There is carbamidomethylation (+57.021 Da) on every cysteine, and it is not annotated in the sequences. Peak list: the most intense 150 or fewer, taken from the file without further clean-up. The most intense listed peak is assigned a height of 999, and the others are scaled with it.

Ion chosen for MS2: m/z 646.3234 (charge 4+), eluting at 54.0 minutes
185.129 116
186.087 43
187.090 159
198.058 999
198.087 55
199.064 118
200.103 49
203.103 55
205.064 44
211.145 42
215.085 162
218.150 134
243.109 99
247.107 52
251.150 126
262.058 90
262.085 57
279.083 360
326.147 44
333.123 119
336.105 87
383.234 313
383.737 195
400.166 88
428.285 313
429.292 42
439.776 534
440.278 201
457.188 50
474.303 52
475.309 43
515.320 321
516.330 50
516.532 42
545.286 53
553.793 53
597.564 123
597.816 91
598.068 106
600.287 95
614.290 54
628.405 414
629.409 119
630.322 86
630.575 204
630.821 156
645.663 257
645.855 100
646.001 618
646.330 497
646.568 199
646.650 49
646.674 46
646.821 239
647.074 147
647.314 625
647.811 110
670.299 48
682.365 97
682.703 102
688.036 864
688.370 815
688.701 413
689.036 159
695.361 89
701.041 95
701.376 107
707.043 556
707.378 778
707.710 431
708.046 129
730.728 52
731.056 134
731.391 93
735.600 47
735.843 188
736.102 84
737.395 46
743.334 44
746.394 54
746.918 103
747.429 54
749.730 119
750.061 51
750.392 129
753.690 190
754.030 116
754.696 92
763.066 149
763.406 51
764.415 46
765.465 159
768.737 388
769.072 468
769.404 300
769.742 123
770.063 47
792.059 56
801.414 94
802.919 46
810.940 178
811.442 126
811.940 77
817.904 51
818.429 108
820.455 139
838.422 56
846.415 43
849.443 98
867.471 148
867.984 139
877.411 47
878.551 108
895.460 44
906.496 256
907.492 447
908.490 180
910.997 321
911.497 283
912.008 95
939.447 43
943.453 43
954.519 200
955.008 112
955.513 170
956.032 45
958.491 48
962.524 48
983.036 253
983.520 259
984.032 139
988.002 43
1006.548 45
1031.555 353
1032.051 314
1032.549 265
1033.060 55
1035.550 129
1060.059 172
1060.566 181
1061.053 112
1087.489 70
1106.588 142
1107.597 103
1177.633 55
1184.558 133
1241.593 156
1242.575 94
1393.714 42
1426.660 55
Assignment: MM(+15.99)GGAGPGSSLEARSPSDLHISPLAK (moderate, 80%); else M(+15.99)MGGAGPGSSLEARSPSDLHISPLAK (very low, 15%)
Same sequence; the site is what is uncertain.
Species: Homo sapiens | Observed mass: 2581.264 Da
Identified fragments for the leading candidate: 688.04 -> y(20) 3+, 688.37 -> y(20) 3+ isotope, 707.38 -> y(21) 3+ isotope, 707.04 -> y(21) 3+, 439.78 -> y(8) 2+, 769.07 -> y(24) 3+ isotope, 707.71 -> y(21) 3+ 2nd isotope, 628.41 -> y(6), 688.70 -> y(20) 3+ 2nd isotope, 768.74 -> y(24) 3+, 279.08 -> b(2), 1031.56 -> y(20) 2+, 515.32 -> y(5), 911.00 -> y(17) 2+, 1032.05 -> y(20) 2+ isotope, 383.23 -> y(7) 2+, 428.29 -> y(4), 769.40 -> y(24) 3+ 2nd isotope, 911.50 -> y(17) 2+ isotope, 1032.55 -> y(20) 2+ 2nd isotope, 983.04 -> y(19) 2+, 630.58 -> prec-CH4SO 4+ isotope, 440.28 -> y(8) 2+ isotope, 954.52 -> y(18) 2+, 383.74 -> y(7) 2+ isotope, 1060.57 -> y(21) 2+ isotope, 810.94 -> y(15) 2+, 1060.06 -> y(21) 2+, 215.09 -> b(2)-CH4SO, 689.04 -> y(20) 3+ 3rd isotope, 765.47 -> y(7), 630.82 -> prec-CH4SO 4+ 2nd isotope, 867.47 -> y(16) 2+, 218.15 -> y(2), 708.05 -> y(21) 3+ 3rd isotope, 750.39 -> y(23) 3+ 2nd isotope, 811.44 -> y(15) 2+ isotope, 251.15 -> LH internal, 769.74 -> y(24) 3+ 3rd isotope, 333.12 -> M(+15.99)GGA internal, 749.73 -> y(23) 3+, 629.41 -> y(6) isotope, 185.13 -> LA internal, 878.55 -> y(8), 243.11 -> GGAG internal, 400.17 -> b(5)-CH4SO, 336.11 -> b(3), 630.32 -> prec-CH4SO 4+, 811.94 -> y(15) 2+ 2nd isotope, 262.09 -> M(+15.99)GG internal, 730.73 -> y(22) 3+, 750.06 -> y(23) 3+ isotope, 457.19 -> b(6)-CH4SO, 743.33 -> b(16)-NH3 2+, 205.06 -> M(+15.99)G internal, 186.09 -> GGA internal, 211.15 -> PL internal, 429.29 -> y(4) isotope

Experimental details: Sample organism: Homo sapiens. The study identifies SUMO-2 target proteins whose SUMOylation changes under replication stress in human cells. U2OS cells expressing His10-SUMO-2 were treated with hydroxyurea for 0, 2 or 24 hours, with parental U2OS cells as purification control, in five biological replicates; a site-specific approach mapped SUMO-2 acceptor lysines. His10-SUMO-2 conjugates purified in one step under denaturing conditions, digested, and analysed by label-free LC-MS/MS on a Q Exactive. The peptides result from digestion with trypsin. Fragment ions were generated by HCD.